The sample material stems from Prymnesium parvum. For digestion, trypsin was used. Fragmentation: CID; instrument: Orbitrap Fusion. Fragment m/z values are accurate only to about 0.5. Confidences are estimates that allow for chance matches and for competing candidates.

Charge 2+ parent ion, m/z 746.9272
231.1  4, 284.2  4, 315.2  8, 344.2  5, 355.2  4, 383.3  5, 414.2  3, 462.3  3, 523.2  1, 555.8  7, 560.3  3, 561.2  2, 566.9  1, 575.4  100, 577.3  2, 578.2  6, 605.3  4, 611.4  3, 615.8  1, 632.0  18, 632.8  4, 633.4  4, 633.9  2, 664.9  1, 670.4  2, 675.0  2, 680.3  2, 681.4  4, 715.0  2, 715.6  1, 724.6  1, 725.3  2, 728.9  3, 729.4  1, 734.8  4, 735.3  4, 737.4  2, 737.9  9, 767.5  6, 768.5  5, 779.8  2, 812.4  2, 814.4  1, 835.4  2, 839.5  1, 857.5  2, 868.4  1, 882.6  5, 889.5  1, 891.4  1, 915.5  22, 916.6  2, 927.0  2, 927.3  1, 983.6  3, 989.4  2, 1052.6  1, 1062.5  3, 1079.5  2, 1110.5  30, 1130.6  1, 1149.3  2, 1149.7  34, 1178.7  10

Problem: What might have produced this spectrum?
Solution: MVIPGLNSPGLVPAK (0.99)

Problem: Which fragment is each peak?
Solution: b2 (231.1), y3 (315.2), b3 (344.2), y4 (414.2), y12^2 (575.4), b6 (611.4), y13^2 (632.0), b7 (725.3), prec-H2O^2 (737.9), b8 (812.4), y9 (882.6), b11-NH3 (1062.5), y12 (1149.7), b12 (1178.7)

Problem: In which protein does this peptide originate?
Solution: PS II complex 12 kDa extrinsic protein (AB1Y20_000333, A0AB34K923), residues 61 to 75.

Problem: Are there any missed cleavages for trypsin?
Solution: No site was missed.